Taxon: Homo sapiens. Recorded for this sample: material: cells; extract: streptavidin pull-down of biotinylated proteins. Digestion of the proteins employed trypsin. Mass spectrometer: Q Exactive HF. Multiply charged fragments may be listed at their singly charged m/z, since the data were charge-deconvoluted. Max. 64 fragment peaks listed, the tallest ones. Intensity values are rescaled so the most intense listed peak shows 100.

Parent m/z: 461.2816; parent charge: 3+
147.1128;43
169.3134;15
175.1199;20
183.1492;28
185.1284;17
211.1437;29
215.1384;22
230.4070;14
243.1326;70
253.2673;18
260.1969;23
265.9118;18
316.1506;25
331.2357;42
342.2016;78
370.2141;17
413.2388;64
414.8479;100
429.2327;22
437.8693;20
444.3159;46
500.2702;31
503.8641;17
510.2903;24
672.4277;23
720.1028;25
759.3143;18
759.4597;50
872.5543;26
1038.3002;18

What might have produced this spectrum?
LEVAPISDIIAIK, confident, 99%

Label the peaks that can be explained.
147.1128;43 [y1]
169.3134;15 [unknown]
175.1199;20 [unknown]
183.1492;28 [int. PI-CO]
185.1284;17 [int. IA]
211.1437;29 [int. PI]
215.1384;22 [a2]
230.4070;14 [unknown]
243.1326;70 [b2]
253.2673;18 [unknown]
260.1969;23 [y2]
265.9118;18 [unknown]
316.1506;25 [int. ISD]
331.2357;42 [y3]
342.2016;78 [b3]
370.2141;17 [unknown]
413.2388;64 [b4]
414.8479;100 [unknown]
429.2327;22 [int. ISDI]
437.8693;20 [unknown]
444.3159;46 [y4]
500.2702;31 [unknown]
503.8641;17 [unknown]
510.2903;24 [b5]
672.4277;23 [y6]
720.1028;25 [unknown]
759.3143;18 [unknown]
759.4597;50 [y7]
872.5543;26 [y8]
1038.3002;18 [unknown]